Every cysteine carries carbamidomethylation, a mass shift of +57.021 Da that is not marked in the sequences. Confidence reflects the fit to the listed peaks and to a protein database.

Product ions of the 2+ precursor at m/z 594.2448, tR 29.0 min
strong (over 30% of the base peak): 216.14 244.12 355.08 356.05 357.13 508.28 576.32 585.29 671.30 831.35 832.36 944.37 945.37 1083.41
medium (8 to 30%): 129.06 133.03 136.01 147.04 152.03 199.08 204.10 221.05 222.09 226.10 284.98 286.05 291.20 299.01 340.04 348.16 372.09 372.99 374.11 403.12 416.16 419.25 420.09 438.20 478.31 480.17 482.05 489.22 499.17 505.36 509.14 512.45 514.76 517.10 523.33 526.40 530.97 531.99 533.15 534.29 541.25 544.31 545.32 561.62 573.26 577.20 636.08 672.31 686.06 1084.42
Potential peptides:
1. NELCYCGSGK	99%
Precursor error: +0.3 ppm | Bonds covered: 8 of 9 | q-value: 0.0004 | Measured neutral mass: 1186.475 Da | Order taken from the database: N1-E2
Ions assigned: y_1 = 147.04 | y_2 = 204.10 | y_3 = 291.20 | y_4 = 348.16 | y_5 = 508.28 | y_6 = 671.30 | y_7 = 831.35 | y_7++ = 416.16 | y_8 = 944.37 | b_2 = 244.12 | b_4 = 517.10 | y_1-H2O = 129.06 | b_2-H2O = 226.10 | b_4-H2O = 499.17 | a_2 = 216.14 | a_4 = 489.22 | precursor-H2O++ = 585.29 | Y immonium = 136.01 | y_5 M+1 = 509.14 | y_6 M+1 = 672.31 | y_7 M+1 = 832.36 | y_8 M+1 = 945.37

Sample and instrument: Enzyme used for proteolysis: trypsin. Instrument: Orbitrap Fusion, HCD. Low-resolution MS/MS; allow 0.5 m/z on fragment masses.